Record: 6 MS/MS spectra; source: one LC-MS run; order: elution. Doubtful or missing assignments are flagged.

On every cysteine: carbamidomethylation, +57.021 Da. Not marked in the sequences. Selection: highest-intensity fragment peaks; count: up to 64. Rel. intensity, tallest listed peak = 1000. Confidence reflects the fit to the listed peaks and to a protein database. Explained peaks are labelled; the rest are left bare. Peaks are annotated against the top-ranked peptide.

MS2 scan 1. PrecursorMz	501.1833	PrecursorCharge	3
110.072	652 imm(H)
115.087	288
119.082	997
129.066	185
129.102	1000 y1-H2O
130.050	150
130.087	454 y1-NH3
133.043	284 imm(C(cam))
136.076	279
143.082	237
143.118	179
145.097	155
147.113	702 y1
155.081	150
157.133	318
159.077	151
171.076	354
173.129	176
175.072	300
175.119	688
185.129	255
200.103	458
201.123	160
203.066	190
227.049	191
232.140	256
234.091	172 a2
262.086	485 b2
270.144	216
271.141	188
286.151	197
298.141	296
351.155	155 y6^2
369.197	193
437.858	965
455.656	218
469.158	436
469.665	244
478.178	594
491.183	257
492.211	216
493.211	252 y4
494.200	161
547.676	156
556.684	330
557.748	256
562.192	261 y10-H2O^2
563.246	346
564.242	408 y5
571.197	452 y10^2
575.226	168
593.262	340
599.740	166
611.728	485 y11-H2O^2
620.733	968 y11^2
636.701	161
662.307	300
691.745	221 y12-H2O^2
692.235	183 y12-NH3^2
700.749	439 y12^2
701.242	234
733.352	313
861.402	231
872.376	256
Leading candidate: TCVADESHAGCEK with a calcium ion in place of two protons (+37.947 Da) (unlocalised), 0.90

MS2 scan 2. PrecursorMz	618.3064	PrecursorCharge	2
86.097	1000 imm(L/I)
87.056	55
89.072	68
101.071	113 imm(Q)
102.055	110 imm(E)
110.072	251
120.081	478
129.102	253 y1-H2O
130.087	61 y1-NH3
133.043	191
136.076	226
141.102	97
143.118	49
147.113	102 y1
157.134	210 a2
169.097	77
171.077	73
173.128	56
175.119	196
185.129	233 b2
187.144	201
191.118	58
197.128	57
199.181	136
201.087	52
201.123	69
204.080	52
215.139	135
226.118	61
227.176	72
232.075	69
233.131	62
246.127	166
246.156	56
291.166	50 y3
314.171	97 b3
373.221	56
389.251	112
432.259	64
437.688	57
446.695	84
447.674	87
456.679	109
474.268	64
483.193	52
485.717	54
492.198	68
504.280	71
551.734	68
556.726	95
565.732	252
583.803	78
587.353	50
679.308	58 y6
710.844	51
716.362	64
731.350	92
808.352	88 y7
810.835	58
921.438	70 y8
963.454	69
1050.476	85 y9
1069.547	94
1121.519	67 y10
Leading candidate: IAELEEQMGSK selected as M+1, 0.99
Mods: none
Elemental formula: C51H87N13O20S

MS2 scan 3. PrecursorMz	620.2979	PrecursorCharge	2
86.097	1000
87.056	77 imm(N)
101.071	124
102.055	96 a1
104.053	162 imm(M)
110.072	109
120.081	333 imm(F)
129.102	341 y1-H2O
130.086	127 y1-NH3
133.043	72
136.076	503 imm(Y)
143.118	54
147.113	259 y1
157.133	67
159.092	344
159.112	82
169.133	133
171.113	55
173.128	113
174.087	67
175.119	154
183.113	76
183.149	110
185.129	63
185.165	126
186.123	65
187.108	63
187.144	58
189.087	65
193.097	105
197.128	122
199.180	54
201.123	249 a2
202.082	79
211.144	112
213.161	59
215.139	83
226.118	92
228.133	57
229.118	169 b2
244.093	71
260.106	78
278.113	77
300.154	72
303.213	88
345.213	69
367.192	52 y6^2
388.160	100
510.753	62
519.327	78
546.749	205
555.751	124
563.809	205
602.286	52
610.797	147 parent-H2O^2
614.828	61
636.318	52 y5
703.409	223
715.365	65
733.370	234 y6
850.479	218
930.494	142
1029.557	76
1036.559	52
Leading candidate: EVYNPPFNMK selected as M+1, 0.70

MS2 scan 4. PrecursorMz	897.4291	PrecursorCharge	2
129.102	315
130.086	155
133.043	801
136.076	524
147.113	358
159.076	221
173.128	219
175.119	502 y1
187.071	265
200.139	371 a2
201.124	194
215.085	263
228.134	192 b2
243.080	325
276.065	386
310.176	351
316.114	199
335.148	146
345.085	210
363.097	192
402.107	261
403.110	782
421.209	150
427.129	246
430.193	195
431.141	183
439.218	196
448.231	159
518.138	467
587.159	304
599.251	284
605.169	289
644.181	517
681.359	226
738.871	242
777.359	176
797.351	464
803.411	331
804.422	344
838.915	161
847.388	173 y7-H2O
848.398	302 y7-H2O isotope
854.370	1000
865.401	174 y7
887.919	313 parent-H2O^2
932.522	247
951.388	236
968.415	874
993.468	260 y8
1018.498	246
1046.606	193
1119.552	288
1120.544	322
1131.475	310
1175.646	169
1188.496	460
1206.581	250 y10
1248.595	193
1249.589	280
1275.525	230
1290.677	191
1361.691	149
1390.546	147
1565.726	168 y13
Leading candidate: NITEENVQDTMTLER selected as M+1, 0.35

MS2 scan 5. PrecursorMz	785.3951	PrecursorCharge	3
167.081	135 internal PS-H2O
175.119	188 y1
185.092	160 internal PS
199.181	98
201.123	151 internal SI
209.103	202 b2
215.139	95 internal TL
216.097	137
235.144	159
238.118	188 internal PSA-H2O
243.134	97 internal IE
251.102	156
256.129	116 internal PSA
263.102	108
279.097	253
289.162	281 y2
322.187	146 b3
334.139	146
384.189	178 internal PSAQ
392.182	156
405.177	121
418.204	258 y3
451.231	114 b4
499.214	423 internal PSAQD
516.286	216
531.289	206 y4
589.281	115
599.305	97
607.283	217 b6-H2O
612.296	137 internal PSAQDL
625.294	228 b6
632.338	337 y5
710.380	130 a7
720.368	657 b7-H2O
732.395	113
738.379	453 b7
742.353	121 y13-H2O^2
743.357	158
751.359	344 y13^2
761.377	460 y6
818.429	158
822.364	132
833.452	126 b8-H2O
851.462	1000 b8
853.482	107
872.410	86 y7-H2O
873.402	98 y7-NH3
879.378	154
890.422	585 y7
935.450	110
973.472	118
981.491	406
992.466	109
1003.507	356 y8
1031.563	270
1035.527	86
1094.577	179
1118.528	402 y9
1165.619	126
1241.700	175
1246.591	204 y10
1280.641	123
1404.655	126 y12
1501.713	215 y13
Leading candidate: AHIESSILPSAQDLEETLENR selected as M+2, 0.99
Mods: none
Elemental formula: C99H162N28O38

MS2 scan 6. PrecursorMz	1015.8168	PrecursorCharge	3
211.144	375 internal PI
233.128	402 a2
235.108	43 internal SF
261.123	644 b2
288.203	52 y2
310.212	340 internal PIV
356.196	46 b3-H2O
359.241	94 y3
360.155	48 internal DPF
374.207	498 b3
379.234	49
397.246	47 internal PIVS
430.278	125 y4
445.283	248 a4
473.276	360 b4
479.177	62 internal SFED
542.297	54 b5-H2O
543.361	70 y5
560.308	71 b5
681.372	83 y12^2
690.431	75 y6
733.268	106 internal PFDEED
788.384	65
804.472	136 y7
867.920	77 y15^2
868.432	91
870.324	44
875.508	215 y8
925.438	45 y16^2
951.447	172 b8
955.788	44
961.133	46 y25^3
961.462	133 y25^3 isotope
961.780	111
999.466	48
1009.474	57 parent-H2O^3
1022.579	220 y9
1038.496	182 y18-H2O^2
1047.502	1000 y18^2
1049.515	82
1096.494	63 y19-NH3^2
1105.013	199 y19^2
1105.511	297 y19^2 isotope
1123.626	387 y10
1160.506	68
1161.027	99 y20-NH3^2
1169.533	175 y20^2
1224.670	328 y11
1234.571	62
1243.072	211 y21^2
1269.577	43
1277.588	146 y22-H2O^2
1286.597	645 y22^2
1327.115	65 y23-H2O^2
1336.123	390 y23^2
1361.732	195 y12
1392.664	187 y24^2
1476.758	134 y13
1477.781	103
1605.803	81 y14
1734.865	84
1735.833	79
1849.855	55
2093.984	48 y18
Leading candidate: YPIVSFEDPFDEEDHTTFANFLAALR selected as M+1, 0.99
Mods: none
Elemental formula: C141H198N32O44

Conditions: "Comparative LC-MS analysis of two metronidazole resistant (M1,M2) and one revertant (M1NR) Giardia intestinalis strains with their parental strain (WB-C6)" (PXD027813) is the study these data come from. Sample species: Giardia lamblia ATCC 50803. The proteins were cleaved with trypsin. Instrument and fragmentation method: Q Exactive Plus, HCD.